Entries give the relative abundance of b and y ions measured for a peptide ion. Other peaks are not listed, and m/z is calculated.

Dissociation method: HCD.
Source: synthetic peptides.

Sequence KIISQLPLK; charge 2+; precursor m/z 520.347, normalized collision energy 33
147.113	333	y1
242.186	117	b2
260.197	94	y2
342.226	14	b6++
355.270	55	b3
357.250	764	y3
470.334	174	y4
570.361	76	b5
598.392	60	y5
683.445	191	b6
685.424	441	y6
780.498	50	b7
798.508	999	y7
893.582	66	b8
911.592	327	y8

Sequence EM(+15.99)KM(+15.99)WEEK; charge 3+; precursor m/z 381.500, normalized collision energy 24
147.113	999	y1
276.155	661	y2
277.085	93	b2
405.198	608	y3
433.707	655	y6++
507.225	207	y7++
591.277	300	y4
738.295	102	b5
738.313	102	y5

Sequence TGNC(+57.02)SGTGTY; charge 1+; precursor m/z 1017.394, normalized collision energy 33
159.076	233	b2
273.119	999	b3
433.150	919	b4
520.182	355	b5
577.203	361	b6
678.251	440	b7
836.320	358	b9

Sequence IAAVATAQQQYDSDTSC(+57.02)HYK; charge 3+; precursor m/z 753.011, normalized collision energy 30
147.113	58	y1
185.128	999	b2
256.166	864	b3
310.176	110	y2
355.234	186	b4
447.235	103	y3
499.206	27	y8++
607.266	76	y4
638.251	19	y10++
694.298	129	y5
766.310	117	y12++
795.345	224	y6
830.339	164	y13++
865.857	301	y14++
910.372	130	y7
916.381	470	y15++
951.900	837	y16++
997.404	334	y8
1001.434	265	y17++
1036.953	485	y18++
1072.471	192	y19++
1112.431	417	y9
1275.495	441	y10
1403.553	230	y11
1531.612	85	y12
1831.755	24	y15

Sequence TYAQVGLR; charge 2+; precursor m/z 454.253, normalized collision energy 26
175.119	20	y1
265.118	289	b2
286.679	4	y5++
288.203	4	y2
322.198	22	y6++
336.155	54	b3
345.224	123	y3
403.730	48	y7++
444.293	140	y4
464.214	17	b4
563.282	5	b5
572.352	214	y5
643.389	999	y6
806.452	58	y7

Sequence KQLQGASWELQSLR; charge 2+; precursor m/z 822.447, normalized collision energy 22
175.119	223	y1
257.161	224	b2
288.203	67	y2
370.245	277	b3
375.235	242	y3
498.303	224	b4
503.294	168	y4
555.325	122	b5
616.378	296	y5
626.362	283	b6
637.828	63	y11++
694.370	74	y12++
713.394	120	b7
745.420	305	y6
758.399	999	y13++
899.473	136	b8
931.500	272	y7
1018.532	545	y8
1028.516	186	b9
1089.569	193	y9
1141.600	82	b10
1146.590	858	y10
1269.659	109	b11
1274.649	458	y11
1387.733	888	y12
1469.775	119	b13
1515.791	194	y13

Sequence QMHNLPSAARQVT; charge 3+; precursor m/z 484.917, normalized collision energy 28
110.071	89	H immonium
120.066	999	y1
219.134	105	y2
415.230	421	y8++
475.729	159	b9++
574.331	311	y5
617.809	262	b11++
645.368	363	y6
667.343	357	b12++
732.400	384	y7
829.453	346	y8

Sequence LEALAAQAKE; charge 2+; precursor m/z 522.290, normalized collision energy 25
148.060	64	y1
243.134	972	b2
276.155	86	y2
309.166	5	y6++
314.171	541	b3
347.193	83	y3
365.708	14	y7++
401.227	39	y8++
427.255	105	b4
448.764	30	b9++
465.748	19	y9++
475.251	87	y4
498.292	72	b5
546.288	290	y5
569.329	39	b6
617.325	552	y6
697.388	25	b7
730.409	289	y7
768.425	49	b8
801.446	999	y8
896.520	16	b9
930.489	143	y9

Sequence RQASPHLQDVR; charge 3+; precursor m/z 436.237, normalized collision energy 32
175.119	154	y1
178.606	4	b3++
222.122	90	b4++
270.648	27	b5++
274.187	999	y2
285.167	20	b2
315.682	8	y5++
339.178	510	b6++
356.204	71	b3
384.212	33	y6++
389.214	68	y3
395.720	86	b7++
432.738	31	y7++
443.236	531	b4
459.749	69	b8++
476.254	10	y8++
517.262	529	b9++
517.273	529	y4
540.289	67	b5
566.797	11	b10++
630.357	391	y5
677.348	169	b6
767.416	80	y6
790.432	18	b7
864.469	19	y7
951.501	5	y8
1022.538	6	y9